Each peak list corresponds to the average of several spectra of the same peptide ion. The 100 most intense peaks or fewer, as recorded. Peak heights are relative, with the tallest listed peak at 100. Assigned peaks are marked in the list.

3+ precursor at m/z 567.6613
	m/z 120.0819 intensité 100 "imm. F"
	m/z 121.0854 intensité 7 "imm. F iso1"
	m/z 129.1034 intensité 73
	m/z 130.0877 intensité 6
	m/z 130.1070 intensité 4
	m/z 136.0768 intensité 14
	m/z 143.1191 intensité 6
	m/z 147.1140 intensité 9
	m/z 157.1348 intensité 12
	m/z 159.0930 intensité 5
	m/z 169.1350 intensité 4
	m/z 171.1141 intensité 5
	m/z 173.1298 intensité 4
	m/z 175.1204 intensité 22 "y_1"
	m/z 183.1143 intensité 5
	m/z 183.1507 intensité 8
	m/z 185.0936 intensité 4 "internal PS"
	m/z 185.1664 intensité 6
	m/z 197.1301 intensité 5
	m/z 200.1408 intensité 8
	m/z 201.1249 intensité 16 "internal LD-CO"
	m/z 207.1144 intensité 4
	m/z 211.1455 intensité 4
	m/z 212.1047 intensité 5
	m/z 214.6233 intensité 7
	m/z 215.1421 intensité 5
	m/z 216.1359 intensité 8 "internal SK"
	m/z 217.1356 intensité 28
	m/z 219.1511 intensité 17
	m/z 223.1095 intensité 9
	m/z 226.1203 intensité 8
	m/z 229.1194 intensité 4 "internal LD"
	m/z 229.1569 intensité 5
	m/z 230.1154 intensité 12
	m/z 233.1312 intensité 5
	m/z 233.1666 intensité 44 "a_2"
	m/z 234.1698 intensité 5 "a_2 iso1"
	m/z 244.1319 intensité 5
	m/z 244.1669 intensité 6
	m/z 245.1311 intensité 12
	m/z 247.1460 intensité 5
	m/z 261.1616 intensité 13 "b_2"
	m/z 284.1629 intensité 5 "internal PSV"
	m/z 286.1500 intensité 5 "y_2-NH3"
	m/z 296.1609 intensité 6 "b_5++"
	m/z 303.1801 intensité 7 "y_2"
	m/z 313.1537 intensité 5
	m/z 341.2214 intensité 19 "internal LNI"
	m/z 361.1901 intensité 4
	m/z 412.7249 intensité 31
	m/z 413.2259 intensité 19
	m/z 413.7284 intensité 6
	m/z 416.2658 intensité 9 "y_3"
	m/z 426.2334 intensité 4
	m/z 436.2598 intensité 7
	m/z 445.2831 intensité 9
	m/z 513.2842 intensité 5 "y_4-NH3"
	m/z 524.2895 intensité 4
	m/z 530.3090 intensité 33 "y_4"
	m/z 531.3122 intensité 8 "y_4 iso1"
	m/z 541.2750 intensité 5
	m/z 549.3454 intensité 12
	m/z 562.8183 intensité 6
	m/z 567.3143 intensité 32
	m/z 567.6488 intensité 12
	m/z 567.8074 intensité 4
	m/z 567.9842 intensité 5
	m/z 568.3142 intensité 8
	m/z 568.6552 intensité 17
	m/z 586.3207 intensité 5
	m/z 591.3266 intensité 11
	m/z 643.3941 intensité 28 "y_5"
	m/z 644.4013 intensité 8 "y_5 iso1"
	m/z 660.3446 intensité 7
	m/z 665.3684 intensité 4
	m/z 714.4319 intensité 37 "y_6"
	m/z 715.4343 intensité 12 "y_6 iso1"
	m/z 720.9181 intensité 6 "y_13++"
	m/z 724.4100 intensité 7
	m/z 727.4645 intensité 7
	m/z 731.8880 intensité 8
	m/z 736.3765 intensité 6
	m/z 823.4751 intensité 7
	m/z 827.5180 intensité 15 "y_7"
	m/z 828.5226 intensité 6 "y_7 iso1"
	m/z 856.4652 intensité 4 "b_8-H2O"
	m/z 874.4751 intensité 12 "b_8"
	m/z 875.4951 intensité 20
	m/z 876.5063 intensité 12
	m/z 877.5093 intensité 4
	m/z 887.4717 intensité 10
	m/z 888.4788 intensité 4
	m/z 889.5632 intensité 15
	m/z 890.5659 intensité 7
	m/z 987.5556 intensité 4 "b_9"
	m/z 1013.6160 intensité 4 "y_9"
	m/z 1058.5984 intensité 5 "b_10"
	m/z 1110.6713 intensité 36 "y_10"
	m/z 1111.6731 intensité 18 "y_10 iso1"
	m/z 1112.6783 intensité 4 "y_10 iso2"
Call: FLDSKPSVLALNIQR
P(correct): 0.99
Runners-up: none close
Mods: none
Molecular formula: C77H129N21O22
Theoretical neutral mass: 1699.9621 Da
Intensity explained: 45%
Residues whose order the peaks leave open: F1-L2, D3-K5, S7-V8

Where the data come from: The sample is from Escherichia coli. The technique used to fragment the peptides was HCD.